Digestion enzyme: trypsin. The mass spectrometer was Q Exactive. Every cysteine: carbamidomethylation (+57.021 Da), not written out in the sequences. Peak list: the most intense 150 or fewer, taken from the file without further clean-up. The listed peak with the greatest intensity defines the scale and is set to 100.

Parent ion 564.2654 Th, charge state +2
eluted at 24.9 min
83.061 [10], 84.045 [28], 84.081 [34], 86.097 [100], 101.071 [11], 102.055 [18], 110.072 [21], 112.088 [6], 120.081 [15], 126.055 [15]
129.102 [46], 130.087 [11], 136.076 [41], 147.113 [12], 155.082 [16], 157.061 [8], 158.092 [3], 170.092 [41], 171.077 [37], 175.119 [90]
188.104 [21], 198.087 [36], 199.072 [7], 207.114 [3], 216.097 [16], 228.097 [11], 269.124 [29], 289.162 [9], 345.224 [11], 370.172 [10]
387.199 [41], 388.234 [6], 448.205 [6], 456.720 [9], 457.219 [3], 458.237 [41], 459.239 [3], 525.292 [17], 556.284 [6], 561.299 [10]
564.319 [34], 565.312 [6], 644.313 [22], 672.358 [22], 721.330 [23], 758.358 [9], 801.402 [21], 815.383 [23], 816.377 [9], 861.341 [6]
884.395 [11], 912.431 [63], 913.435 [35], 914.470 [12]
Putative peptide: QSPGNWAPDR
Confidence in the match: 99%
Other possibilities: none in contention
PTMs: none
Calculated mass: 1126.5156 Da
Backbone bonds with an ion: 7 of 9
Observed mass: 1126.516 Da
Peptide ends: one end was not made by the enzyme
Order not shown by the fragments: Q1-S2, P8-D9
What each peak is:
mz,ion
175.119,y1
912.431,y8
458.237,y4
387.199,y3
198.087,b2-H2O
913.435,y8 isotope
269.124,int. PGN
84.045,imm. Q-NH3
815.383,y7
644.313,y5
188.104,a2
216.097,b2
101.071,a1
370.172,b4
456.720,y8++
758.358,y6
199.072,b2-NH3
112.088,imm. R-NH3
448.205,y8-NH3++
457.219,y8++ isotope
459.239,y4 isotope
158.092,y1-NH3